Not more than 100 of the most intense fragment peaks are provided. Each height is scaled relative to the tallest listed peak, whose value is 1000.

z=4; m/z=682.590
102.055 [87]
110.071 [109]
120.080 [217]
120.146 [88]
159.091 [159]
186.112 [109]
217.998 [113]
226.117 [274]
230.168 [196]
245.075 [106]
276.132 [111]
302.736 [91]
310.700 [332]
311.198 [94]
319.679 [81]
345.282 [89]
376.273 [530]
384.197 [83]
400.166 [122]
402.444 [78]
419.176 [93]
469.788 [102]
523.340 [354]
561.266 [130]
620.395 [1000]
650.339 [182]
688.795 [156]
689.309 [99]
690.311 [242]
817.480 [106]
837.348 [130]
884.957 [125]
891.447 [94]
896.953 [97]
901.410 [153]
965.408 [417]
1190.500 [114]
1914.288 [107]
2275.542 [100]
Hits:
- [TMT6plex]-ESDEM[Oxidation]QPQWFQLDEVPFK[TMT6plex] | 0.90
Mods: a TMT 6/10/11-plex tag on the N-terminus, oxidation on M5 and a TMT 6/10/11-plex tag on K18 | Chemical formula: C118[13C]8H185N25[15N]2O38S | Calculated monoisotopic mass: 2726.3304 Da | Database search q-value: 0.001 | Measured neutral mass: 2726.331 Da | Residues the ladder does not order: E1-D3, P7-Q8, W9-V15
Assigned peaks: 376.273: y1; 523.340: y2; 620.395: y3; 310.700: y3 2+; 561.266: b3; 690.311: b4; 837.348: b5; 965.408: b6; 1190.500: b8; 901.410: b6-CH4SO; 226.117: QP internal; 245.075: DE internal; 276.132: FQ internal; 102.055: E immonium; 120.080: F immonium; 159.091: W immonium; 230.168: cleaved tag

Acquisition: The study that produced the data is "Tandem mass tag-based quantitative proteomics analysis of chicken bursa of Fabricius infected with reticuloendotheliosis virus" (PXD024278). The sample comes from Gallus gallus. Recorded for this sample: strain: specific-pathogen-free chicken; material: bursa of Fabricius; fraction: 8. Proteolytic enzyme: trypsin. Instrument = Q Exactive Plus; fragmentation = HCD.